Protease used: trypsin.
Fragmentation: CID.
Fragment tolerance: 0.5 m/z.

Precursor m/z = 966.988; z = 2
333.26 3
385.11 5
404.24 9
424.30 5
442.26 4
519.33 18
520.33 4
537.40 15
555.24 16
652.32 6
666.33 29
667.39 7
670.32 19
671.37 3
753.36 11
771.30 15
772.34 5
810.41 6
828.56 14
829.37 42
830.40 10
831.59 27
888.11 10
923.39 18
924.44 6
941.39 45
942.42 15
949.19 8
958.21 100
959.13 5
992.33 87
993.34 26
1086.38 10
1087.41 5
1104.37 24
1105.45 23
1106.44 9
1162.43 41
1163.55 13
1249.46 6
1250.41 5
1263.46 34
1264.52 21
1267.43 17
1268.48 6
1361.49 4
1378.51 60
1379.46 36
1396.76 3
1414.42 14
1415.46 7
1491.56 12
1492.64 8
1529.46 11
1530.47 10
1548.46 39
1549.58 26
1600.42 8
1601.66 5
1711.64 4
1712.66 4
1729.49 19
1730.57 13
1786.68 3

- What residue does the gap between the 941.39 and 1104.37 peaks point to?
  Gap of 162.98 observed, consistent with residue mass 163.06 for tyrosine (Y).

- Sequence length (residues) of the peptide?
  18 amino acid residues.

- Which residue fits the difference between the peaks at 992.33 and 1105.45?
  Between the peaks lies a gap of 113.12, matching leucine or isoleucine (L/I), for which the residue mass is 113.08.

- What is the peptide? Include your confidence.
  TGLLGLDTGIYYFDAEGK [0.99]

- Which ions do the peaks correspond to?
  m/z 333.26: y3
m/z 385.11: b4
m/z 404.24: y4
m/z 424.30: b5-H2O
m/z 442.26: b5
m/z 519.33: y5
m/z 520.33: y5 isotope
m/z 555.24: b6
m/z 652.32: b7-H2O
m/z 666.33: y6
m/z 667.39: y6 isotope
m/z 670.32: b7
m/z 671.37: b7 isotope
m/z 753.36: b8-H2O
m/z 771.30: b8
m/z 772.34: b8 isotope
m/z 810.41: b9-H2O
m/z 829.37: y7
m/z 830.40: y7 isotope
m/z 831.59: y15^2
m/z 888.11: y16^2
m/z 923.39: b10-H2O
m/z 941.39: b10
m/z 942.42: b10 isotope
m/z 958.21: precursor-H2O^2
m/z 992.33: y8
m/z 993.34: y8 isotope
m/z 1104.37: b11
m/z 1105.45: y9
m/z 1106.44: y9 isotope
m/z 1162.43: y10
m/z 1163.55: y10 isotope
m/z 1249.46: b12-H2O
m/z 1250.41: b12-H2O isotope
m/z 1263.46: y11
m/z 1264.52: y11 isotope
m/z 1267.43: b12
m/z 1268.48: b12 isotope
m/z 1361.49: y12-NH3
m/z 1378.51: y12
m/z 1379.46: y12 isotope
m/z 1396.76: b13-H2O
m/z 1491.56: y13
m/z 1492.64: y13 isotope
m/z 1548.46: y14
m/z 1549.58: y14 isotope
m/z 1711.64: b16-H2O
m/z 1712.66: b16-H2O isotope
m/z 1786.68: b17

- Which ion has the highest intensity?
  The ion precursor-H2O^2 gives the peak at m/z 958.21; it corresponds to the whole peptide after loss of water.

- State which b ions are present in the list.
  b4, b5, b6, b7, b8, b10, b11, b12 and b17.